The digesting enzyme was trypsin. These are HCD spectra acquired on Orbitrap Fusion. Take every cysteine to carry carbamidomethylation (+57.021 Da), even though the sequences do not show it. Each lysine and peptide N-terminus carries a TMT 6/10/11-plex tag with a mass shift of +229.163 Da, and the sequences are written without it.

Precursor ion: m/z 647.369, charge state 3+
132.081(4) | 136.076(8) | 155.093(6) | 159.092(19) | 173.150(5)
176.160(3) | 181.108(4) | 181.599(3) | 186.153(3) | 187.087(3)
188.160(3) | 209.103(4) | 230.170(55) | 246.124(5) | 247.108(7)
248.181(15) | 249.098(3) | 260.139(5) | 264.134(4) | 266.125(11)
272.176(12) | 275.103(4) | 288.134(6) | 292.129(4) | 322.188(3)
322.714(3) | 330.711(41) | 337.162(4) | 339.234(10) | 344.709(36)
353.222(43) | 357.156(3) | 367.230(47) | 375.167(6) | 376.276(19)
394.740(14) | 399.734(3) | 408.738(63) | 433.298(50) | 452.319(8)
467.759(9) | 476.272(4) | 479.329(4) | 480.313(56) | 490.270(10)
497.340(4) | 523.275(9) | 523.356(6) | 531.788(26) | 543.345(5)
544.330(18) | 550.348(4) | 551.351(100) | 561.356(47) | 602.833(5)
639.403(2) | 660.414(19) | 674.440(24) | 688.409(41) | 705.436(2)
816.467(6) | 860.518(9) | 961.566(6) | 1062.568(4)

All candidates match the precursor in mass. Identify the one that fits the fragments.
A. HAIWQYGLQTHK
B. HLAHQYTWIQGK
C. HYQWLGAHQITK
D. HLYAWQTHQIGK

B: HLAHQYTWIQGK. Matched ions (b and y): 3 for A, 14 for B, 2 for C and 6 for D.

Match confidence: high, 99%
Peaks accounted for: y1 376.276 | y2 433.298 | y3 561.356 | y4 674.440 | y5 860.518 | y6 961.566 | b1 367.230 | b2 480.313 | b3 551.351 | b4 688.409 | b4^2 344.709 | b5 816.467 | b5^2 408.738 | b6^2 490.270 | y3-H2O 543.345 | y3-NH3 544.330 | b5-H2O^2 399.734 | b7-H2O 1062.568 | b7-H2O^2 531.788 | a1 339.234 | a2 452.319 | a3 523.356 | a4 660.414 | int(AH-CO) 181.108 | int(AH) 209.103 | int(TW-CO) 260.139 | int(QY-CO) 264.134 | int(HQ) 266.125 | int(TW) 288.134 | int(QY) 292.129 | int(LAH) 322.188 | int(AHQ) 337.162 | imm(Y) 136.076 | imm(W) 159.092 | whole tag 230.170